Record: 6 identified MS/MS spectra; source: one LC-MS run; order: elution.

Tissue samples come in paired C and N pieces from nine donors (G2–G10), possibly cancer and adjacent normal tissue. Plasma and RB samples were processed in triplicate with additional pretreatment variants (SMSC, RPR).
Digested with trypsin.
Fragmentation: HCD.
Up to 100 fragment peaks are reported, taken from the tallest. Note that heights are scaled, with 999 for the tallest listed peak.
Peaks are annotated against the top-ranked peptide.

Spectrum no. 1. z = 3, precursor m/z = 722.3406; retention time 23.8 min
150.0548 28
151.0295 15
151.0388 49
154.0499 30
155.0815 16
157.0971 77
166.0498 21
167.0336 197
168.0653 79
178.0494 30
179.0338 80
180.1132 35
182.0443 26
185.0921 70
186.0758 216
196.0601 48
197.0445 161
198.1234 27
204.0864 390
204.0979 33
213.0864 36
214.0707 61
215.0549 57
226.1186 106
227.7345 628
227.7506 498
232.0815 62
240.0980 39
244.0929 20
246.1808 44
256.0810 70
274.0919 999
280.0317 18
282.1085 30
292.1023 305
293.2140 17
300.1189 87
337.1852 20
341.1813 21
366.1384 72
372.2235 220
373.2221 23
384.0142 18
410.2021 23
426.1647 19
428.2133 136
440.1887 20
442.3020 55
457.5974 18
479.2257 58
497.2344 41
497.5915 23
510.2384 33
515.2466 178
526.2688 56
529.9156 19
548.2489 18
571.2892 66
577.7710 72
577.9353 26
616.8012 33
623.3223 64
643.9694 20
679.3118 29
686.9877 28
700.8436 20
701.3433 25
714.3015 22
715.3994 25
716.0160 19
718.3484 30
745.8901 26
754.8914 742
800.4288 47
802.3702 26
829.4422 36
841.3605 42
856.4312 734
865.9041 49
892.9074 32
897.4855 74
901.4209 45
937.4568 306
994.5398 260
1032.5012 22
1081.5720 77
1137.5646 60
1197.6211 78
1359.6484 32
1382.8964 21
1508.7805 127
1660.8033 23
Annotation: 372.2235 is y3+, 800.4288 is y7+, 897.4855 is y8+, 994.5398 is y9+, 1081.5720 is y10+, 185.0921 is b2+, 300.1189 is b3+, 428.2133 is b4+, 515.2466 is b5+, 1137.5646 is b11+, 282.1085 is b3-H2O+, 410.2021 is b4-H2O+, 497.2344 is b5-H2O+, 157.0971 is a2+, 168.0653 is HexNAc-2H2O, 186.0758 is HexNAc-H2O, 204.0864 is HexNAc, 274.0919 is NeuAc-H2O, 292.1023 is NeuAc, 366.1384 is HexHexNAc, 571.2892 is Y1+++, 754.8914 is Y0++, 856.4312 is Y1++, 1508.7805 is Y0+, 198.1234 is internal PQ-CO, 213.0864 is internal PD, 226.1186 is internal PQ, 341.1813 is internal PDK, 510.2384 is internal PPPSM, 526.2688 is internal PPSML, 623.3223 is internal PPPSML
Proposed sequence: SPDKSPPPSMLPQK + O-linked sugar of composition HexNAc1Hex1NeuAc1 (+656.228 Da) (site open)
Estimated confidence: 90%
Other candidates: -
Neutral mass: 2164.000 Da

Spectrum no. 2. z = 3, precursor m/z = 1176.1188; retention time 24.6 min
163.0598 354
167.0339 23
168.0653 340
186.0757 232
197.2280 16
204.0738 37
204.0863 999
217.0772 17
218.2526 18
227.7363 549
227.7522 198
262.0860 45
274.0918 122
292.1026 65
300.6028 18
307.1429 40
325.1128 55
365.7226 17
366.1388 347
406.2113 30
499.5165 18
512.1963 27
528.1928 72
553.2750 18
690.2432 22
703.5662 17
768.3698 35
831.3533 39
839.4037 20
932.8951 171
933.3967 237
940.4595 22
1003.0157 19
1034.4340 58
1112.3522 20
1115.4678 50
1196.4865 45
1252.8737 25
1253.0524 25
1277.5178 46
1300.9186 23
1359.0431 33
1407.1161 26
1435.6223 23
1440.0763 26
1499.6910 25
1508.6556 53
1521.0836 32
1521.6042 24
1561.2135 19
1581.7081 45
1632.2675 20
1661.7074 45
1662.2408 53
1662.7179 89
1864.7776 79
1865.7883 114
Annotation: 307.1429 is y2+, 406.2113 is y3+, 553.2750 is y4+, 768.3698 is y6+, 839.4037 is y7+, 940.4595 is y8+, 262.0860 is b2+, 168.0653 is HexNAc-2H2O, 186.0757 is HexNAc-H2O, 204.0863 is HexNAc, 366.1388 is HexHexNAc, 528.1928 is Hex2HexNAc, 831.3533 is Y0++, 932.8951 is Y1++, 1034.4340 is Y2++, 1115.4678 is Y3++, 1196.4865 is Y4++, 1277.5178 is Y5++, 1661.7074 is Y0+, 1864.7776 is Y1+, 933.3967 is Y1++ isotope, 1865.7883 is Y1+ isotope
Proposed sequence: TC(cam)VSNC(cam)TASQFVC(cam)K, glycosylated (about 1865 Da of glycan, composition uncertain)
Estimated confidence: 90%
Other candidates: -
Neutral mass: 3525.335 Da

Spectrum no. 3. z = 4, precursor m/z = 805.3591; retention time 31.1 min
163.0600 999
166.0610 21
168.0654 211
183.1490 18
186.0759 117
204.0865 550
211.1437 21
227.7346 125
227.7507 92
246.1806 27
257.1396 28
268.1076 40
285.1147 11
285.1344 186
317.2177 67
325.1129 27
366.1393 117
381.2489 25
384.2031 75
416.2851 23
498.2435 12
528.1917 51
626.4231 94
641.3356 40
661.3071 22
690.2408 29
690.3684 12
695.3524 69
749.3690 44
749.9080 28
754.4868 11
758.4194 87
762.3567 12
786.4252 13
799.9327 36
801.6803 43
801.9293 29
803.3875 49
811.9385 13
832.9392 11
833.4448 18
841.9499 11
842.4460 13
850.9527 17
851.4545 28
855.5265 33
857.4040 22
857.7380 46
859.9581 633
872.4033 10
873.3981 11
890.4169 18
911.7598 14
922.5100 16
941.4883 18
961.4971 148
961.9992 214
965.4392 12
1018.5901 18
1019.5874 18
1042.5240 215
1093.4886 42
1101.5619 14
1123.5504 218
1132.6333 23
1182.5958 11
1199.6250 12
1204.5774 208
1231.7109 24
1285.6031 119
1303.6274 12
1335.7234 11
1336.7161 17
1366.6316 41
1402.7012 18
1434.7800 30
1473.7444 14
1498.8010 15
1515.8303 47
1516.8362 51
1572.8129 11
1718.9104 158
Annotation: 246.1806 is y2+, 317.2177 is y3+, 416.2851 is y4+, 626.4231 is y6+, 754.4868 is y7+, 855.5265 is y8+, 1018.5901 is y9+, 1132.6333 is y10+, 1231.7109 is y11+, 285.1344 is b2+, 384.2031 is b3+, 498.2435 is b4+, 661.3071 is b5+, 762.3567 is b6+, 890.4169 is b7+, 1199.6250 is b10+, 872.4033 is b7-H2O+, 873.3981 is b7-NH3+, 1182.5958 is b10-NH3+, 257.1396 is a2+, 168.0654 is HexNAc-2H2O, 186.0759 is HexNAc-H2O, 204.0865 is HexNAc, 366.1393 is HexHexNAc, 528.1917 is Hex2HexNAc, 641.3356 is Y2+++, 695.3524 is Y3+++, 749.3690 is Y4+++, 758.4194 is Y0++, 803.3875 is Y5+++, 859.9581 is Y1++, 961.4971 is Y2++, 1042.5240 is Y3++, 1123.5504 is Y4++, 1204.5774 is Y5++, 1515.8303 is Y0+, 1718.9104 is Y1+, 183.1490 is internal PL-CO, 211.1437 is internal PL, 381.2489 is internal PLVA, 961.9992 is Y2++ isotope, 1019.5874 is y9+ isotope, 1516.8362 is Y0+ isotope
Proposed sequence: FHVN(HexNAc2Hex8)YTQPLVAVK
Estimated confidence: 90%
Other candidates: -
Molecular formula: C136H216N20O68
Explained intensity: 66%
Cleavages seen: 9 of 12
Neutral mass: 3217.407 Da

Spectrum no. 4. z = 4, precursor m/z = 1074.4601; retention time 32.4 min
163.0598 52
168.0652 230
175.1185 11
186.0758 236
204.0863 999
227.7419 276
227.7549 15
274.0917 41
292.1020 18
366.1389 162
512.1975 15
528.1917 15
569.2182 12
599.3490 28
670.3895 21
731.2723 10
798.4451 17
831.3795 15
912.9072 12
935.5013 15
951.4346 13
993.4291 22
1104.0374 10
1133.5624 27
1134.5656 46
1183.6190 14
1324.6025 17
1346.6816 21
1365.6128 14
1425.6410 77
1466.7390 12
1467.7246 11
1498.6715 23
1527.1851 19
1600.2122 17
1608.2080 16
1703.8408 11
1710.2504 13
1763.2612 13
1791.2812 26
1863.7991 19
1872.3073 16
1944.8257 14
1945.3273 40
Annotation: 175.1185 is y1+, 599.3490 is y5+, 670.3895 is y6+, 798.4451 is y7+, 935.5013 is y8+, 1183.6190 is y10+, 1346.6816 is y11+, 1703.8408 is y14+, 168.0652 is HexNAc-2H2O, 186.0758 is HexNAc-H2O, 204.0863 is HexNAc, 366.1389 is HexHexNAc, 512.1975 is HexHexNAcFuc, 528.1917 is Hex2HexNAc, 1425.6410 is Y1++, 1498.6715 is Y1+Fuc++, 1527.1851 is Y2++, 1600.2122 is Y2+Fuc++, 1608.2080 is Y3++
Proposed sequence: ANDSDQGANAEIDYTFHQAPEVVR carrying about 1648 Da of N-glycan of unsettled composition
Estimated confidence: 90%
Other candidates: -
Neutral mass: 4293.811 Da

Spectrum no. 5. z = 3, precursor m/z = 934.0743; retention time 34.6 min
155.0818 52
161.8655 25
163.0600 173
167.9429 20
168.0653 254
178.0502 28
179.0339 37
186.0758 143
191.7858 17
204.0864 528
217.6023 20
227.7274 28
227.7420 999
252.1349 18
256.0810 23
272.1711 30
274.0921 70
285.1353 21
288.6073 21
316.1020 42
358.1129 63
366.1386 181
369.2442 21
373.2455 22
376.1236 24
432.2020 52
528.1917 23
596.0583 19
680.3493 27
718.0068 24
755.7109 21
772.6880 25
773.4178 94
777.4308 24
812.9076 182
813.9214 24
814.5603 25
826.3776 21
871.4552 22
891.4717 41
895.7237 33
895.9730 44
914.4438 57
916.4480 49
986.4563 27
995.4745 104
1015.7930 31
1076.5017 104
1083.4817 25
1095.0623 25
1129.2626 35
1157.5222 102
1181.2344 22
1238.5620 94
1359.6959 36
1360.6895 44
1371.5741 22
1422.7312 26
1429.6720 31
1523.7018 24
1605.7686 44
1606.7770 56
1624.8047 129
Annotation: 272.1711 is y2+, 777.4308 is y7+, 891.4717 is y8+, 432.2020 is b3+, 168.0653 is HexNAc-2H2O, 186.0758 is HexNAc-H2O, 204.0864 is HexNAc, 366.1386 is HexHexNAc, 528.1917 is Hex2HexNAc, 718.0068 is Y4+++, 812.9076 is Y1++, 914.4438 is Y2++, 995.4745 is Y3++, 1076.5017 is Y4++, 1157.5222 is Y5++, 1624.8047 is Y1+, 285.1353 is internal FH
Proposed sequence: FFHVN(HexNAc2Hex6)SSAFLPR
Estimated confidence: 90%
Other candidates: -
Molecular formula: C120H182N20O56
Explained intensity: 43%
Cleavages seen: 4 of 11
Neutral mass: 2799.201 Da

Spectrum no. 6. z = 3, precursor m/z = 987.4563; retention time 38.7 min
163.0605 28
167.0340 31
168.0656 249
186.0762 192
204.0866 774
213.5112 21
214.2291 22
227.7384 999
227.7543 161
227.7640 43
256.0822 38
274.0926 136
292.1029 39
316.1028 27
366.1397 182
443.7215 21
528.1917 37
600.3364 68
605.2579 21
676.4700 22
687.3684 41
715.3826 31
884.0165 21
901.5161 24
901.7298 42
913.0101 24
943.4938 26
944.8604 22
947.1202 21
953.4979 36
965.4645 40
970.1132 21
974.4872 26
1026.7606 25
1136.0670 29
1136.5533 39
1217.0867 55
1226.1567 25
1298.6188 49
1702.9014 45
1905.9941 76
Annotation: 600.3364 is y6+, 687.3684 is y7+, 901.5161 is y9+, 715.3826 is b6+, 168.0656 is HexNAc-2H2O, 186.0762 is HexNAc-H2O, 204.0866 is HexNAc, 366.1397 is HexHexNAc, 528.1917 is Hex2HexNAc, 953.4979 is Y1++, 1136.0670 is Y3++, 1217.0867 is Y4++, 1702.9014 is Y0+, 1905.9941 is Y1+
Proposed sequence: NC(cam)TLLLSTLSPELGGK, glycosylated (about 1257 Da of glycan, composition uncertain)
Estimated confidence: 90%
Other candidates: -
Neutral mass: 2959.347 Da